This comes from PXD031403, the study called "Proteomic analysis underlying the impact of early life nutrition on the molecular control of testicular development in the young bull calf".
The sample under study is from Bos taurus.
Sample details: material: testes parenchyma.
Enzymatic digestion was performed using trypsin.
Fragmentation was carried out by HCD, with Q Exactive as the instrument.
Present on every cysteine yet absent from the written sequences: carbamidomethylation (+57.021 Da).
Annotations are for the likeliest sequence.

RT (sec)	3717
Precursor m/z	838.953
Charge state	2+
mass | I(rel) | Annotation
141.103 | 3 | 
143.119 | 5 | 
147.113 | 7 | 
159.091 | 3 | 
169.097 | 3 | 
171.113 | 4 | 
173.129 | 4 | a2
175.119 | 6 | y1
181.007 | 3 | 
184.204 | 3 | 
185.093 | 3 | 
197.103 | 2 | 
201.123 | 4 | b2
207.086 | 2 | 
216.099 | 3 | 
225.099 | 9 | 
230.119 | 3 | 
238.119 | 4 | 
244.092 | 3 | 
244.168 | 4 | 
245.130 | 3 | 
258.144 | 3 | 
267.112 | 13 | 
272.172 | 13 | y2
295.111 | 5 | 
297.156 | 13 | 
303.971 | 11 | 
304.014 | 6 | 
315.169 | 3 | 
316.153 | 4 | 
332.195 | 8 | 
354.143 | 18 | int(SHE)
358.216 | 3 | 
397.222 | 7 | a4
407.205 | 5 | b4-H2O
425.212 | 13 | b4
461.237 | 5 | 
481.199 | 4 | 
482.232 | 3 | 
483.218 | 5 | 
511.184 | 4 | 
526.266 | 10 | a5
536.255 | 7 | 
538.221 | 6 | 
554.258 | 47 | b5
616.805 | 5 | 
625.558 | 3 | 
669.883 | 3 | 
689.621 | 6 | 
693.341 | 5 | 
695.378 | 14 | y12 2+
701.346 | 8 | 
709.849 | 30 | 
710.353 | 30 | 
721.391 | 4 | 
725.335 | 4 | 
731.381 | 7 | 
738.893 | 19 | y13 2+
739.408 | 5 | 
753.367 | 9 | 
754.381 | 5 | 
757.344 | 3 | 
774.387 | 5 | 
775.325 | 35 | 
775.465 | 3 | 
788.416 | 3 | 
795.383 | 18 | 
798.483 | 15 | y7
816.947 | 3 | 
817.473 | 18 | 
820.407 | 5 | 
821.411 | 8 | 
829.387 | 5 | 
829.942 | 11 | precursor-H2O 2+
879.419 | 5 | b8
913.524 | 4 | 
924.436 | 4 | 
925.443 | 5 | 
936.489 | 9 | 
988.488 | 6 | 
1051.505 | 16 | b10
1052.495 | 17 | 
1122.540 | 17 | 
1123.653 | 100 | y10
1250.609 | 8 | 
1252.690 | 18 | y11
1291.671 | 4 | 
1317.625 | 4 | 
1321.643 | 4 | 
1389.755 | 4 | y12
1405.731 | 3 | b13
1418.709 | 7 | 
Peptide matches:
  TVSHEPLDTALLQPR: very strong
Mods: none
Molecular formula: C73H121N21O24
Explained intensity: 40%
Cleavages seen: 8 of 14
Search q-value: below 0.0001
Measured neutral mass: 1675.891 Da
Stretches of unproven order: T1-V2, P6-D8, T9-A10, L11-Q13
Probable second peptide in the scan: GLSPAQADSQFLENAK (2+), giving 147.113 (y1), 171.113 (b2), 258.144 (b3), 332.195 (y3), 461.237 (y4), 721.391 (y6), 1122.540 (y10), 1250.609 (y11), 1321.643 (y12)